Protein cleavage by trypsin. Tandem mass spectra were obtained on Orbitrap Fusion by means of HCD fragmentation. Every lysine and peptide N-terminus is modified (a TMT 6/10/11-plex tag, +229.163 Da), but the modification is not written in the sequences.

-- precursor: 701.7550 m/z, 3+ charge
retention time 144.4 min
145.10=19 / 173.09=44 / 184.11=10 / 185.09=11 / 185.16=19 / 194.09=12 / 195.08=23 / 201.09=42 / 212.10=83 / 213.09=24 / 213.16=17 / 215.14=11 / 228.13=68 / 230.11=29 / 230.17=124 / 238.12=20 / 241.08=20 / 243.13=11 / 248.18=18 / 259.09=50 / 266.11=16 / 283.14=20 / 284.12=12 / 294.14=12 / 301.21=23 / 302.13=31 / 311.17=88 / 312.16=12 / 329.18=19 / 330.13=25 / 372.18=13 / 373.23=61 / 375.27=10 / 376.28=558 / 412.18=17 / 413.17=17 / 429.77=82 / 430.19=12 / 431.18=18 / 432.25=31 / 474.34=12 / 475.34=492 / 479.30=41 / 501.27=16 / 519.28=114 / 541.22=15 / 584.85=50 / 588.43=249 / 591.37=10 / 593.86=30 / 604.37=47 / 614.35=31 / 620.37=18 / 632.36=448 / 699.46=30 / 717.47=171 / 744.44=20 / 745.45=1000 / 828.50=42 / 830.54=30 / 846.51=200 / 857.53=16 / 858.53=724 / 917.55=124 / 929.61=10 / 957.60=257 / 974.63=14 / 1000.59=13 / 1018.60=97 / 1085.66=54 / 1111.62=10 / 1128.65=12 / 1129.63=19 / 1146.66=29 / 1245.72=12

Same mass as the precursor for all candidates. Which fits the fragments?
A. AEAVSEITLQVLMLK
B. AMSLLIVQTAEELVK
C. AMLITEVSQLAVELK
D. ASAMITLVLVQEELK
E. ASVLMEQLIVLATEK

B fits best. Matched b and y ion counts: 2 for A, 17 for B, 4 for C, 4 for D and 2 for E.

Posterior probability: 99%
Assignments: 145.10 TA-CO internal | 173.09 TA internal | 185.16 IV-CO internal | 201.09 AE internal | 212.10 QT-H2O internal | 213.16 IV internal | 215.14 EL-CO internal | 228.13 VQ internal | 230.11 QT internal | 230.17 intact tag | 241.08 EE-H2O internal | 243.13 EL internal | 259.09 EE internal | 284.12 TAE-H2O internal | 301.21 b1 | 302.13 TAE internal | 311.17 VQT-H2O internal | 329.18 VQT internal | 330.13 AEE internal | 372.18 EEL internal | 376.28 y1 | 430.19 QTAE internal | 431.18 TAEE internal | 432.25 b2 | 475.34 y2 | 501.27 b3-H2O | 519.28 b3 | 588.43 y3 | 604.37 a4 | 614.35 b4-H2O | 632.36 b4 | 699.46 y4-H2O | 717.47 y4 | 745.45 b5 | 828.50 y5-H2O | 830.54 a6 | 846.51 y5 | 858.53 b6 | 917.55 y6 | 929.61 a7 | 957.60 b7 | 1000.59 y7-H2O | 1018.60 y7 | 1085.66 b8 | 1128.65 y8-H2O | 1129.63 y8-NH3 | 1146.66 y8 | 1245.72 y9